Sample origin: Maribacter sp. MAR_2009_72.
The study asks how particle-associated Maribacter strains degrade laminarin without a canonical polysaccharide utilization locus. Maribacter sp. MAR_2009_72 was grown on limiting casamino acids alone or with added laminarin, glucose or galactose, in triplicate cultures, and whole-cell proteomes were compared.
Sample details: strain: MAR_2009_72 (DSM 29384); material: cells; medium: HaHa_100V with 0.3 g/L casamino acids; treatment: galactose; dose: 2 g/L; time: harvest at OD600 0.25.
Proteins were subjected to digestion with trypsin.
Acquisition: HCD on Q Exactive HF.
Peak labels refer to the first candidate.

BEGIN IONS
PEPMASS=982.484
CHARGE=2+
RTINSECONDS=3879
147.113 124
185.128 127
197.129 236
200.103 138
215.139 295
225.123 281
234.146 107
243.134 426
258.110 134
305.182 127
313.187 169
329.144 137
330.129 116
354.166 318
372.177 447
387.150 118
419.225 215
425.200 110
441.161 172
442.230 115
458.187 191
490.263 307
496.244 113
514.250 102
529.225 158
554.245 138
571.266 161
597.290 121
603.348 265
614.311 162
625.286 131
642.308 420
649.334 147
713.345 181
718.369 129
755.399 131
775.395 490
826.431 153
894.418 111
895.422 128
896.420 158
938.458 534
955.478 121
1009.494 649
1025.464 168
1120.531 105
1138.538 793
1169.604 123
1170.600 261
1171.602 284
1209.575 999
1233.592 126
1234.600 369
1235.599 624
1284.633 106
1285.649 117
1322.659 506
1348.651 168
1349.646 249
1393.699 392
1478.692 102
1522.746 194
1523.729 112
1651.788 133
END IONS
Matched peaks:
147.113 → y1+
185.128 → b2+
200.103 → int AQ
234.146 → y2+
258.110 → int QE
305.182 → y3+
313.187 → b3+
329.144 → int AQE
330.129 → int EEA
387.150 → int QEE
419.225 → y4+
425.200 → b4-NH3+
442.230 → b4+
458.187 → int AQEE
490.263 → y5+
496.244 → y10-H2O++
554.245 → b5-NH3+
571.266 → b5+
603.348 → y6+
614.311 → a6+
625.286 → b6-NH3+
642.308 → b6+
718.369 → y7+
755.399 → b7+
775.395 → y8+
826.431 → b8+
938.458 → y9+
955.478 → b9+
1009.494 → y10+
1120.531 → y11-H2O+
1138.538 → y11+
1209.575 → y12+
1322.659 → y13+
1393.699 → y14+
1522.746 → y15+
1651.788 → y16+
Rank 1: IAQEEALAEAYGDIANASK
Probability: 99%
Modified residues: none; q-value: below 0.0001; Observed mass: 1962.953 Da; Stretches of unproven order: I1-A2